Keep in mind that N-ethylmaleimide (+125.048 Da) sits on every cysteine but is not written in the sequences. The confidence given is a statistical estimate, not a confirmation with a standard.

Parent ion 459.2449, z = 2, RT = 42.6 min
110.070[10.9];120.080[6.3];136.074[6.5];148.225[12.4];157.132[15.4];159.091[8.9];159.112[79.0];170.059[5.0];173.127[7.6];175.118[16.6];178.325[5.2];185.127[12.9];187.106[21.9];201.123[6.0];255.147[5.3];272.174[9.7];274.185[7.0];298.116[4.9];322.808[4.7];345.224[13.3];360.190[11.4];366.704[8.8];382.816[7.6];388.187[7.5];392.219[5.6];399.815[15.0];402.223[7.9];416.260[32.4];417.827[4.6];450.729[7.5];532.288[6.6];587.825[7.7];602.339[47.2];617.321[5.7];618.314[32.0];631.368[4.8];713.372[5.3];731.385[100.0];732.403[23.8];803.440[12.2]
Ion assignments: 175.12: y1+ +R, 274.19: y2+ +V, 345.22: y3+ +A, 416.26: y4+ +A, 602.34: y5+ +W, 731.39: y6+ +E, 187.11: b2+ +SV, 713.37: y6-H2O+, 159.11: a2+, 450.73: precursor-NH3++, 159.09: immonium W
Peptide: SVEWAAVR
Probability: 0.99
Theoretical neutral mass: 916.4767 Da; Precursor error: -1.5 ppm; Bonds covered: 6 of 7; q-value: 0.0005; Precursor neutral mass: 916.475 Da

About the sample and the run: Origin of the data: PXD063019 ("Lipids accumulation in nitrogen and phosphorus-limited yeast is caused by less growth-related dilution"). Organisms in this study: Yarrowia lipolytica and Rhodotorula toruloides. The protein sample was treated with trypsin for digestion. Precursors were fragmented using HCD.